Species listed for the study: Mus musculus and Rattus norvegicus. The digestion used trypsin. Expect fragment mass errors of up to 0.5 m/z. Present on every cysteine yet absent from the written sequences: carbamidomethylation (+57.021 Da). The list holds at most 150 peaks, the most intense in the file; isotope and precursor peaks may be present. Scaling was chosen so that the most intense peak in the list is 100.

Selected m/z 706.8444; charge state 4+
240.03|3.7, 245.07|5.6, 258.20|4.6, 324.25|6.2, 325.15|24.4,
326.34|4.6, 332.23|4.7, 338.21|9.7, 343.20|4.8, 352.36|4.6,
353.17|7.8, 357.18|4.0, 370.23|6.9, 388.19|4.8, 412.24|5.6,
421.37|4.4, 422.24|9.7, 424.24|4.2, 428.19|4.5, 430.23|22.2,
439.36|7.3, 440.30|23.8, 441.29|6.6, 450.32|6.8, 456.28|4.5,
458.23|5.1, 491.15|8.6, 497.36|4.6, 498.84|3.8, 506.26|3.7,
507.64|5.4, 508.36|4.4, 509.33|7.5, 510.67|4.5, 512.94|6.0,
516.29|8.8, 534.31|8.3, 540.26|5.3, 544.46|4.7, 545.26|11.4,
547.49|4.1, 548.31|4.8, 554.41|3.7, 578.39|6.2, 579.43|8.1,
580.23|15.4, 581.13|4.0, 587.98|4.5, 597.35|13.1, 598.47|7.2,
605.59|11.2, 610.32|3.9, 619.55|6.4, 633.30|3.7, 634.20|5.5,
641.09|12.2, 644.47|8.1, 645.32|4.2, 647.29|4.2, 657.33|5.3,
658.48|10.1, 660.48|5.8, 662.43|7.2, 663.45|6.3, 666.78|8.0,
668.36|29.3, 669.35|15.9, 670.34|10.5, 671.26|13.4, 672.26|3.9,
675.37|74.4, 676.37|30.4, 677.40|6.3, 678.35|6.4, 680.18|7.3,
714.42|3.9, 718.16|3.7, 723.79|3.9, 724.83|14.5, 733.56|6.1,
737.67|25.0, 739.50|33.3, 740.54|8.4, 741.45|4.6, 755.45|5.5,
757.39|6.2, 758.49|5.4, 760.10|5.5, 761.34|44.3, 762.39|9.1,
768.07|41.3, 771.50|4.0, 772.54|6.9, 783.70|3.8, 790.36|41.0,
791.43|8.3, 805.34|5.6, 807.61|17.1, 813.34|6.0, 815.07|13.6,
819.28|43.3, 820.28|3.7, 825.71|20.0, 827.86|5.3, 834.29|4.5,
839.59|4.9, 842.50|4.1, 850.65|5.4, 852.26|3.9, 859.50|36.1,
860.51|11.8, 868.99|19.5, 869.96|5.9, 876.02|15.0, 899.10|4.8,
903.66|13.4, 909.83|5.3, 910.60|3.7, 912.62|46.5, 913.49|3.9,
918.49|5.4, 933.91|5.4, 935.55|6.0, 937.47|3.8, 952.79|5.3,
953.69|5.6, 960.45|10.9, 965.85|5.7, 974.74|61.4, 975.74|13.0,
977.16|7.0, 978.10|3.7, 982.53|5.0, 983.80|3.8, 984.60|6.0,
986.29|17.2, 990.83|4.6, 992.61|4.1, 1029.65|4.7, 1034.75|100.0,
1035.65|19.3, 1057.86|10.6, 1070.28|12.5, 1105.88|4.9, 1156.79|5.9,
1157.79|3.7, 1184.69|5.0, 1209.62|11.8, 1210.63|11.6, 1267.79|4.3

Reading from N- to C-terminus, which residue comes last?
R = arginine.

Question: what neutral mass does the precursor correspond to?
Subtract 1.00728 from the m/z and multiply the result by 4: 2823.348 Da.

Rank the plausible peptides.
QAGLSSAAAPFSSDSPRPTHPSPQSSTR
Estimated probability: 99%

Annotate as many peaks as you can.
338.21 y6²⁺ | 370.23 b4 | 430.23 y8²⁺ | 440.30 b5-NH3 | 441.29 b5-NH3+i | 450.32 y4 | 516.29 a6 | 578.39 y5 | 597.35 b7-H2O | 668.36 b8-H2O | 675.37 y6 | 676.37 y6+i | 737.67 y21³⁺ or b16²⁺ | 739.50 b9-H2O | 740.54 b9-H2O+i | 757.39 b9 | 761.34 y22³⁺ | 768.07 y14²⁺ | 790.36 y23³⁺ | 819.28 y24³⁺ | 825.71 y15²⁺ | 859.50 y8 | 860.51 y8+i | 868.99 y16²⁺ | 876.02 y26³⁺ | 903.66 y17-H2O²⁺ | 912.62 y17²⁺ | 974.74 b20-H2O²⁺ | 986.29 y18²⁺ | 1034.75 y19²⁺ | 1070.28 y20²⁺

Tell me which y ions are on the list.
y4, y5, y6, y8, y14, y15, y16, y17, y18, y19, y20, y22, y23, y24 and y26.

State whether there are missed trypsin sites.
No, none.

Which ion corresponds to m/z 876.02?
For m/z 876.02, the assignment is y26³⁺: the last 26 residues (GLSSAAAPFSSDSPRPTHPSPQSSTR), charge 3+.